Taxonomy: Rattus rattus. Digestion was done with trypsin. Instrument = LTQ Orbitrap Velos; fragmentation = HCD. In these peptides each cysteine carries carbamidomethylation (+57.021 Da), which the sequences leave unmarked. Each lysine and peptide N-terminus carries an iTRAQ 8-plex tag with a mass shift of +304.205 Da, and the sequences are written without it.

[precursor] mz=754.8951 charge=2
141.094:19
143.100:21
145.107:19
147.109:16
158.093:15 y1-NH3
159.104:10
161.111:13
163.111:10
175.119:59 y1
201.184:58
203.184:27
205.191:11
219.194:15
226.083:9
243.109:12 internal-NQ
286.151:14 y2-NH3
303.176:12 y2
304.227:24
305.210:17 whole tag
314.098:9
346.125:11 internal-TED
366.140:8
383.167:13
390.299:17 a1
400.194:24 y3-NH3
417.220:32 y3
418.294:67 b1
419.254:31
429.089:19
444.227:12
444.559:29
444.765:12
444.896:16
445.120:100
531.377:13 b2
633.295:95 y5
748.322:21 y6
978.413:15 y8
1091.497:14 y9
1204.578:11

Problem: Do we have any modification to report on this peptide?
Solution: No, none.

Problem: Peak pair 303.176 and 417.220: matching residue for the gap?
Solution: That is a gap of 114.044, so it matches asparagine (N) (residue mass 114.043).

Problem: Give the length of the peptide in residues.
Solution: The peptide has 10 residues.

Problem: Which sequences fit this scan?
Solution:
#1 LLTEDSENQR (confidence 99%)

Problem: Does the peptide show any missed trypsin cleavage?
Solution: The peptide contains none.

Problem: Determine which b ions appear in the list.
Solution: b1 and b2.

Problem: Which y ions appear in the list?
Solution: y1, y2, y3, y5, y6, y8 and y9.